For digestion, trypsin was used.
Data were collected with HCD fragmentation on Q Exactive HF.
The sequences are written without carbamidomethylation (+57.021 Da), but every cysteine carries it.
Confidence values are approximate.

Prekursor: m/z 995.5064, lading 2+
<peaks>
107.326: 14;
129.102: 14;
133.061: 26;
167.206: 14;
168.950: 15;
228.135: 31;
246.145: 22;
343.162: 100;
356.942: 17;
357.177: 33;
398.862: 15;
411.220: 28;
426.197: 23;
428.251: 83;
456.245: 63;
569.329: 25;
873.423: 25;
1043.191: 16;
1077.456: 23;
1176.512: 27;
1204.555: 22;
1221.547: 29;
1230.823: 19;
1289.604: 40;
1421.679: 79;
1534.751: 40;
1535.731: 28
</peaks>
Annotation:
y1 +N	133.061
y2 +I	246.145
y12	1221.547
y14 +TV	1421.679
y15 +I	1534.751
b3 +AGV	228.135
b4 +D	343.162
b5 +I	456.245
b6 +I	569.329
y17-NH3^2	873.423
a5	428.251
Putative peptide: AGVDIITVDSAHGHSQGVIN - 90%
Calculated monoisotopic mass: 1988.9916 Da
Share of listed intensity explained: 60%
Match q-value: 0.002
Precursor neutral mass: 1988.998 Da
Peptide ends: one end was not made by the enzyme